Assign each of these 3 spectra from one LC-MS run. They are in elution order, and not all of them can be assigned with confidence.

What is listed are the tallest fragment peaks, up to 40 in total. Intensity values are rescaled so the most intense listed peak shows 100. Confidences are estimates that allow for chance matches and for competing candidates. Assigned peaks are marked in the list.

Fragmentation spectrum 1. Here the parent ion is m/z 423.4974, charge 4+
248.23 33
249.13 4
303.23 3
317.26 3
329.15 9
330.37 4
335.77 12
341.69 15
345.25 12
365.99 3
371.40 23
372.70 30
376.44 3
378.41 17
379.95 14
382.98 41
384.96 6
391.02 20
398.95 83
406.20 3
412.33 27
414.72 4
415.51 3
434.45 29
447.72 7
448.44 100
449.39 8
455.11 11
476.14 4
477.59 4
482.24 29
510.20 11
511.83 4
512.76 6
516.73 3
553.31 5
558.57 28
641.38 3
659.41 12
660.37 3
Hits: unassigned
Neutral mass: 1689.960 Da

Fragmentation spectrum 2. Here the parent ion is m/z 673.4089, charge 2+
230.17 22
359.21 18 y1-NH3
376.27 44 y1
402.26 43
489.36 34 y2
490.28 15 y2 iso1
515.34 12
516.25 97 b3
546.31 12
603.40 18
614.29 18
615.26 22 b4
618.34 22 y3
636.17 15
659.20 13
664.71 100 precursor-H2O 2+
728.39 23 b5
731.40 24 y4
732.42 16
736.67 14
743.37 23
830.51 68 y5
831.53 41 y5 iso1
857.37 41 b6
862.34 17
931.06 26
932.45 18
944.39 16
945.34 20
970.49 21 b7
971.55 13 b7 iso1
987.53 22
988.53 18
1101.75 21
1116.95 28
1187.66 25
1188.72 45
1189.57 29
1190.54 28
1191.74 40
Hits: {"[TMT6plex]-NGDVIELK[TMT6plex]": "good, 90%"}
Modified residues: a TMT 6/10/11-plex tag on the N-terminus and a TMT 6/10/11-plex tag on K8 | Matched intensity: 51% | Neutral mass: 1344.803 Da

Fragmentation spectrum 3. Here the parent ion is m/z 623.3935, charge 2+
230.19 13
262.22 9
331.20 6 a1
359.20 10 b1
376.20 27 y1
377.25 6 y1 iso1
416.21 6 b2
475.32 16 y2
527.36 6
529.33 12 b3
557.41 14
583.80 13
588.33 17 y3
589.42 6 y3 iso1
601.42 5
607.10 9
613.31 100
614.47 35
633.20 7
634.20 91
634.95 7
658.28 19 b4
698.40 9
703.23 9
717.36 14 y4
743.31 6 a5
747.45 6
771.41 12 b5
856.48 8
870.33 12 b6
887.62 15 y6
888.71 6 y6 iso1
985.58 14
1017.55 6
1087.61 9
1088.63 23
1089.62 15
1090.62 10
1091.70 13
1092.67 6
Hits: {"[TMT6plex]-EGLEIVK[TMT6plex]": "good, 95%"}
Modified residues: a TMT 6/10/11-plex tag on the N-terminus and a TMT 6/10/11-plex tag on K7 | Matched intensity: 30% | Neutral mass: 1244.772 Da

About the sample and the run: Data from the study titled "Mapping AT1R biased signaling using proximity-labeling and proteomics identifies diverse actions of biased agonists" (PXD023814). The analysed material came from Homo sapiens. Experimental condition: material: cells (streptavidin-enriched proximity-labeled proteins); genotype: doxycycline-inducible AT1R-APEX overexpression; extract: biotin-streptavidin enrichment; method: TMT multiplexed labeling, Orbitrap. Proteins were digested with trypsin. Tandem mass spectra were obtained by CID. MS2 resolution: low (0.5 m/z tolerance).